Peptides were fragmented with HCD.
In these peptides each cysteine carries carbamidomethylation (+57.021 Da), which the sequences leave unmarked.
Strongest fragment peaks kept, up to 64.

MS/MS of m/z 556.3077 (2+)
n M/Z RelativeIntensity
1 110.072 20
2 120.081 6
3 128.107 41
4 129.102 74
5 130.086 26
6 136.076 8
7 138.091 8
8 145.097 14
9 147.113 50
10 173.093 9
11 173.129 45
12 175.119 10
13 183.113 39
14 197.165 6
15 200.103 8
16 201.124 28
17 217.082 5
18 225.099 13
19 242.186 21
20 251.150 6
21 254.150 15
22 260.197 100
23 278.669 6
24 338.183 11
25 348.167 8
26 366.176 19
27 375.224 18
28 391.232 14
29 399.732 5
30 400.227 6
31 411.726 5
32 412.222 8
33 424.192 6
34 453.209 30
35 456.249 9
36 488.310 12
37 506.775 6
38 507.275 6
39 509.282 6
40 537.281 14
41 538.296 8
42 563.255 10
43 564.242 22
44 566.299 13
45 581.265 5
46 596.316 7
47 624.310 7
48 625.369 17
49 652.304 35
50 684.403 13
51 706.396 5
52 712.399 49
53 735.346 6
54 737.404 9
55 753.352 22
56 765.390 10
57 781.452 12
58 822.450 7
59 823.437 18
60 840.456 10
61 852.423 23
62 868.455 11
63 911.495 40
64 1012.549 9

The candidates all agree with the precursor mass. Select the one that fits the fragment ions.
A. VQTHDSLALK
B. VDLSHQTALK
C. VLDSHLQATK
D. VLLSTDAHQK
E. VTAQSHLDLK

Choose E, VTAQSHLDLK.

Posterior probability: 99%
Identified fragments: 147.11 = y_1; 260.20 = y_2; 375.22 = y_3; 488.31 = y_4; 625.37 = y_5; 712.40 = y_6; 840.46 = y_7; 911.50 = y_8; 456.25 = y_8++; 1012.55 = y_9; 506.78 = y_9++; 201.12 = b_2; 624.31 = b_6; 852.42 = b_8; 129.10 = y_1-H2O; 130.09 = y_1-NH3; 242.19 = y_2-H2O; 822.45 = y_7-H2O; 823.44 = y_7-NH3; 411.73 = y_7-H2O++; 412.22 = y_7-NH3++; 183.11 = b_2-H2O; 254.15 = b_3-H2O; 173.13 = a_2; 596.32 = a_6; 145.10 = internal-TA-CO; 173.09 = internal-TA; 200.10 = internal-AQ; 225.10 = internal-SH; 251.15 = internal-HL; 338.18 = internal-SHL; 366.18 = internal-HLD; 424.19 = internal-AQSH; 453.21 = internal-SHLD; 110.07 = H immonium; 507.28 = y_9++ iso1